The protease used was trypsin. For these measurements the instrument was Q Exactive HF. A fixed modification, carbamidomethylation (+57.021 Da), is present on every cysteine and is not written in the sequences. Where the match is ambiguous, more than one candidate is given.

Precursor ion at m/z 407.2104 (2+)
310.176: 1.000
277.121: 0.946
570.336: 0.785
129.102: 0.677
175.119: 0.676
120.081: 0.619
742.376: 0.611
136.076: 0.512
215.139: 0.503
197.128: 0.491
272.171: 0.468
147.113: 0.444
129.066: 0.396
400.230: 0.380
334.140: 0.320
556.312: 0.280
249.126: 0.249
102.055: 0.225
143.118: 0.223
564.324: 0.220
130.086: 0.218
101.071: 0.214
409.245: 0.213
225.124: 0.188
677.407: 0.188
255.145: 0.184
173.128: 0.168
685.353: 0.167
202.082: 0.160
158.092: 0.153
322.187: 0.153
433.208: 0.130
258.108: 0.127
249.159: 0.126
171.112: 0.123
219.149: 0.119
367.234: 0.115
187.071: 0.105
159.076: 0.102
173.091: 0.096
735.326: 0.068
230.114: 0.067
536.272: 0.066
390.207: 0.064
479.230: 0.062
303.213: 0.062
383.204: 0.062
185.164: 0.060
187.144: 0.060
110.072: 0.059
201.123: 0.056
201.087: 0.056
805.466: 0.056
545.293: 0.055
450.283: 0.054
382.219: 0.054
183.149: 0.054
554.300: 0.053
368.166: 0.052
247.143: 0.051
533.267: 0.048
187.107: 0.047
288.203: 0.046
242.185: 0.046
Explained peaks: 147.113 (y1+), 310.176 (y2+), 409.245 (y3+), 556.312 (y4+), 685.353 (y5+), 742.376 (y6+), 129.066 (b2+), 258.108 (b3+), 129.102 (y1-H2O+), 130.086 (y1-NH3+), 101.071 (a2+), 230.114 (a3+), 334.140 (internal GEF), 433.208 (internal GEFV), 102.055 (immonium E), 120.081 (immonium F), 136.076 (immonium Y)
Matches:
1. AGEFVYK, probability 99%
Elemental formula: C39H56N8O11
Monoisotopic mass: 812.4069 Da
Mass error: -0.7 ppm
Matched intensity: 43%
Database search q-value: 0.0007
Measured neutral mass: 812.406 Da
Residues whose order the peaks leave open: none
Likely co-fragmented peptide: ISNTQLNKFR (3+, m/z 407.56): 175.119 (y1+), 201.123 (b2+), 322.187 (y2+), 450.283 (y3+), 564.324 (y4+), 677.407 (y5+), 805.466 (y6+)